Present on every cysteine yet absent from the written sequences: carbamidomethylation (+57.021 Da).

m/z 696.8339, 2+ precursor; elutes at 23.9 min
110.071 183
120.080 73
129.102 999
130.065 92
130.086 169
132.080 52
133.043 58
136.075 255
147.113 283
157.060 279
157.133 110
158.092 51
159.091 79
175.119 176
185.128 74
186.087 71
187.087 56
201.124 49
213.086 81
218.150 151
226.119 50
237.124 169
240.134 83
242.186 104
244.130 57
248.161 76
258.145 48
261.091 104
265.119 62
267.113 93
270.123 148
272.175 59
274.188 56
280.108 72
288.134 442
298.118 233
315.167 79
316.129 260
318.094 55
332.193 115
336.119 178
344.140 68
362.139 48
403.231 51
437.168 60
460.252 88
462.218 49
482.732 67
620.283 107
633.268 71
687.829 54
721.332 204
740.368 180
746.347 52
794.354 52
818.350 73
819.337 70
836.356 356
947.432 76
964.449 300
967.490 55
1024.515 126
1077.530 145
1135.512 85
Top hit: EWLKDTCGANAK
How sure: 99%
Chemical formula: C59H93N17O20S
Calculated monoisotopic mass: 1391.6503 Da
Precursor error: +2.1 ppm
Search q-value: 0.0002
Protein: Barrier-to-autointegration factor (BANF1, O75531)
Residues: 61-72
Organism: Homo sapiens
Neutral mass: 1391.653 Da
Order not fixed by the main ion series: E1-W2
Interpreted peaks: 129.102 [y1-H2O] | 130.086 [y1-NH3] | 133.043 [immonium C(cam)] | 147.113 [y1] | 158.092 [internal AN-CO] | 159.091 [immonium W] | 186.087 [internal AN] | 201.124 [y2-NH3] | 218.150 [y2] | 242.186 [internal LK] | 244.130 [internal KD] | 288.134 [a2] | 298.118 [b2-H2O] | 315.167 [y3-NH3] | 316.129 [b2] | 332.193 [y3] | 403.231 [y4] | 460.252 [y5] | 482.732 [y9++] | 620.283 [y6] | 687.829 [precursor-H2O++] | 721.332 [y7] | 818.350 [y8-H2O] | 819.337 [y8-NH3] | 836.356 [y8] | 947.432 [y9-NH3] | 964.449 [y9] | 1077.530 [y10]

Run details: Material from Homo sapiens was analysed. Proteins were subjected to digestion with trypsin. Run on Orbitrap Fusion Lumos, fragmented with HCD.